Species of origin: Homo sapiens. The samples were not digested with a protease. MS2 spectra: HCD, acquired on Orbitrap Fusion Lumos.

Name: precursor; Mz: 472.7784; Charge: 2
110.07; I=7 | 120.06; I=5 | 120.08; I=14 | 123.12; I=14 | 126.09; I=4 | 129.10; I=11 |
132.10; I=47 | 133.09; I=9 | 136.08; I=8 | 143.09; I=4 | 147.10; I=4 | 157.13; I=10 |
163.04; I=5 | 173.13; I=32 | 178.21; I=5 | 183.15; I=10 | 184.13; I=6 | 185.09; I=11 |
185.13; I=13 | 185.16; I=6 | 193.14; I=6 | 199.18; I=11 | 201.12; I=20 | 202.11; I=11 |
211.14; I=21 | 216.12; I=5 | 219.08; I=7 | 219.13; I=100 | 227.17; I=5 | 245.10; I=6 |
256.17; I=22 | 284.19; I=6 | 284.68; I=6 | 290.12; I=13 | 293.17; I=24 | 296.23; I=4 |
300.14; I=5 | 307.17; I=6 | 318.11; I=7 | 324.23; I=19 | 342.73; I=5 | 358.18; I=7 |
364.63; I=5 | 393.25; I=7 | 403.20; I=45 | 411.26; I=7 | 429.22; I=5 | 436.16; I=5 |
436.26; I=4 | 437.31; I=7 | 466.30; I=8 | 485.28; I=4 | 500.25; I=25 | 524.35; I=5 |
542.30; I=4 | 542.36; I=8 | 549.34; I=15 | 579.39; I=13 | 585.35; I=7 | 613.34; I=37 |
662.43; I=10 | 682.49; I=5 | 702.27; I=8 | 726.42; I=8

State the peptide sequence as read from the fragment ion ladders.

With m/z 472.7784 and charge 2+, the precursor has a neutral mass of 943.542 Da.

y series, read from the C-terminus, beginning at water plus a proton (19.018):
y1 132.10: +113.08 = L/I
y2 219.13: +87.03 = S
y(n) 542.36: +323.23 = a gap that this step does not resolve
What remains between the final y ion and the whole peptide (MH+)? 402.19 = a gap that this step does not resolve

b series | from N-terminus | start H+ (1.007):
b2 185.13: +184.12 = a gap consistent with A + L/I
b3 256.17: +71.04 = A
b4 403.20: +147.03 = M(+15.99)
b5 500.25: +97.05 = P
b6 613.34: +113.09 = L/I
b7 726.42: +113.08 = L/I
Last b ion to MH+ minus water: 200.12 = a gap consistent with L/I + S, or T + V

Result: [184.12 Da]AM[Oxidation]PLLSL, incomplete where a mass is shown. L is written for L/I.

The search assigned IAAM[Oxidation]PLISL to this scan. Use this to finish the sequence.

IA accounts for the 184.12 gap (calc. 184.121).
Calculated mass 943.541 Da; observed 943.542 Da.

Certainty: high, 90%
Other possibilities: LAAPM[Oxidation]ILSL - very low, 5%
Identified fragments for the first candidate: {"y1": 132.10, "a2": 157.13, "int(PL-CO)": 183.15, "b2": 185.13, "int(LI-CO)": 199.18, "y2-H2O": 201.12, "int(PL)": 211.14, "int(AM[Oxidation])": 219.08, "y2": 219.13, "int(LI)": 227.17, "int(M[Oxidation]P)": 245.10, "b3": 256.17, "int(AAM[Oxidation])": 290.12, "int(PLI)": 324.23, "int(M[Oxidation]PL)": 358.18, "b4": 403.20, "int(PLIS)": 411.26, "int(AM[Oxidation]PL)": 429.22, "b5-CH4SO": 436.26, "b5": 500.25, "y5-H2O": 524.35, "y5": 542.36, "b6-CH4SO": 549.34, "a6": 585.35, "b6": 613.34, "b7-CH4SO": 662.43, "b7": 726.42}